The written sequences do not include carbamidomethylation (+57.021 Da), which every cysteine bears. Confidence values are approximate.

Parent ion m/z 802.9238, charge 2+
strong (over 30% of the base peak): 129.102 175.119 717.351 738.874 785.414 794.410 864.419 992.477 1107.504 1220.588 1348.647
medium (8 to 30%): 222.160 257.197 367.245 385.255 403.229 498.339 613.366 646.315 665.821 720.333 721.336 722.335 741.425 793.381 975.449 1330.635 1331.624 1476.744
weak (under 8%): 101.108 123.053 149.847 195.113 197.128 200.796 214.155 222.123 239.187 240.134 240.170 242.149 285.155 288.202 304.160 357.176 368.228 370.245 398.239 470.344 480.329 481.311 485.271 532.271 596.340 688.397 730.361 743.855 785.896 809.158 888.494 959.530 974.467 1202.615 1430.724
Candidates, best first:
- KKQIDQFANEVER, 99%
PTMs: none
Chemical formula: C69H113N21O23
Error: +0.8 ppm
Share of listed intensity explained: 77%
Bonds covered: 12 of 12
Protein's organism: Homo sapiens
Neutral mass: 1603.833 Da
Order not fixed by the main ion series: none
Interpreted peaks:
ion	m/z
y1	175.12
y2	304.16
y3	403.23
y4	532.27
y5	646.32
y6	717.35
y7	864.42
y8	992.48
y9	1107.50
y10	1220.59
y11	1348.65
y12	1476.74
y12++	738.87
b2	257.20
b3	385.26
b4	498.34
b5	613.37
b6	741.43
b7	888.49
b8	959.53
b10	1202.62
b12	1430.72
y8-H2O	974.47
y8-NH3	975.45
y11-H2O	1330.64
y11-NH3	1331.62
y11-H2O++	665.82
y12-NH3++	730.36
b2-H2O	239.19
b2-NH3	240.17
b3-H2O	367.25
b3-NH3	368.23
b4-H2O	480.33
b4-NH3	481.31
b5-NH3	596.34
a1	101.11
a4	470.34
precursor-NH3++	794.41
internal-QI-CO	214.16
internal-QI	242.15
internal-QID	357.18
internal-KQI	370.25
internal-KQID	485.27

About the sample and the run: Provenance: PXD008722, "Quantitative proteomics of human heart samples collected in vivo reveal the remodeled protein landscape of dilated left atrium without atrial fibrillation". The sample derives from Homo sapiens. Sample conditions: material: right atrium biopsy; clinical group: mitral valve regurgitation; fraction: 7. The protease here was trypsin. Acquired on Q Exactive with HCD.